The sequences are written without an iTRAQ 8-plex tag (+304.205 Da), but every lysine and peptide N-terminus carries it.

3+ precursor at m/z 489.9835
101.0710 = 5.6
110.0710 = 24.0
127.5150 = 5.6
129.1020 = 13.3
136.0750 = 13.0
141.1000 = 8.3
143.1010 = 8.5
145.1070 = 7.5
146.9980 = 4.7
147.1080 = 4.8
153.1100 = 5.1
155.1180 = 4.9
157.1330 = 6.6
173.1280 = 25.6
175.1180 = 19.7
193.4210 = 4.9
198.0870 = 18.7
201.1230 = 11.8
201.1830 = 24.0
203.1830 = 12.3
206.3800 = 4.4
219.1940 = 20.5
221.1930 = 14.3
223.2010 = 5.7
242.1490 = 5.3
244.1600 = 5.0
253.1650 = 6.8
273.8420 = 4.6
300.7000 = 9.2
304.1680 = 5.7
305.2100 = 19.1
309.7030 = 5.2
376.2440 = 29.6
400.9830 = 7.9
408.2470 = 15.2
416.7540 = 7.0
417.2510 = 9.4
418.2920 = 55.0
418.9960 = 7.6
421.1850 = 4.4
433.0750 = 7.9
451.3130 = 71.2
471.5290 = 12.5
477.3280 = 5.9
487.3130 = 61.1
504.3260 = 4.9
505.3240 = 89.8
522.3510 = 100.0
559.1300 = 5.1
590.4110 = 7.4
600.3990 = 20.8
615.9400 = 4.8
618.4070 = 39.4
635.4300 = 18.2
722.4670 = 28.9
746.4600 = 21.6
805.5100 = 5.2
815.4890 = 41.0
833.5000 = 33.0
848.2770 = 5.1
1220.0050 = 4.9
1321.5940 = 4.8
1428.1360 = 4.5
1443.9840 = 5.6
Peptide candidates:
  LSLQSLAK	99%
Modifications: only the fixed ones
Chemical formula: C52[13C]14H118N16[15N]2O18
Bond coverage: 7 of 7
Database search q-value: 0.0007
Organism: Phaeodactylum tricornutum
Precursor neutral mass: 1466.929 Da
Order not fixed by the main ion series: none
Fragment ions: immonium Q 101.0710, internal SL-CO 173.1280, internal SL 201.1230, internal LQ 242.1490, y2-NH3++ 253.1650, whole tag 305.2100, y3-NH3++ 309.7030, y5-H2O++ 416.7540, y5-NH3++ 417.2510, b1+ 418.2920, y1+ 451.3130, a2+ 477.3280, b2-H2O+ 487.3130, b2+ 505.3240, y2+ 522.3510, a3+ 590.4110, b3-H2O+ 600.3990, b3+ 618.4070, y3+ 635.4300, y4+ 722.4670, b4+ 746.4600, b5-H2O+ 815.4890, b5+ 833.5000

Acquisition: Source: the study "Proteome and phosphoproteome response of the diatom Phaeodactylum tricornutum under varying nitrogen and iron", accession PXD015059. Sample: Phaeodactylum tricornutum. Experimental condition: material: cells. Proteins were cut into peptides with trypsin. The mass spectrometer used for acquisition was LTQ Orbitrap Velos.